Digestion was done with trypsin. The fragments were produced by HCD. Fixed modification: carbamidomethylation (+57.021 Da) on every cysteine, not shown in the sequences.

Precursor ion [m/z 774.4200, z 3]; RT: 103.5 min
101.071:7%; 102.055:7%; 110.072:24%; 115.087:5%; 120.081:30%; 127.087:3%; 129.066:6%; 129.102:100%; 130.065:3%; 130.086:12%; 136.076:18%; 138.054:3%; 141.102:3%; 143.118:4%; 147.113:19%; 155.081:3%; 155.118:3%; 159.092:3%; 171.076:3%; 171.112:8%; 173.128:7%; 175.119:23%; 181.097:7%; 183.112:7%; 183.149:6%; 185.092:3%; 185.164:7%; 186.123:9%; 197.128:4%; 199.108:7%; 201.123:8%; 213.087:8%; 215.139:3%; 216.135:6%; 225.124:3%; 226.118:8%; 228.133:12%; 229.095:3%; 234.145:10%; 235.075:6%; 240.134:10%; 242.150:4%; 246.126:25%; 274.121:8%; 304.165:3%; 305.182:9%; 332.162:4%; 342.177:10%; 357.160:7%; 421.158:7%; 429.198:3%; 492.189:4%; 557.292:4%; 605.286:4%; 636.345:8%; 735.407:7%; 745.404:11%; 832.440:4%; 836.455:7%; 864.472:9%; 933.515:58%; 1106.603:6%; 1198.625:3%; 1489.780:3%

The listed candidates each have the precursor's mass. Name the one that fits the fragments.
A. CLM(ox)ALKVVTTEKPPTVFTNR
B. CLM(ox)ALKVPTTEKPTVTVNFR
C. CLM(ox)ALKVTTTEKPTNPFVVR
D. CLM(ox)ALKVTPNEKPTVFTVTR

B, sequence CLM(ox)ALKVPTTEKPTVTVNFR.

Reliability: 99%
Explained peaks:
ion	m/z
y8	933.515
imm F	120.081
a2	246.126
y1	175.119
y13^2	745.404
y5	636.345
b2	274.121
y7	836.455
b3	421.158
b3-64	357.160
y6	735.407
imm E	102.055
int. LM(ox)A	332.162
b7	832.440
b10-18^2	557.292
b5	605.286
b4	492.189
y13	1489.780
int. PTTE	429.198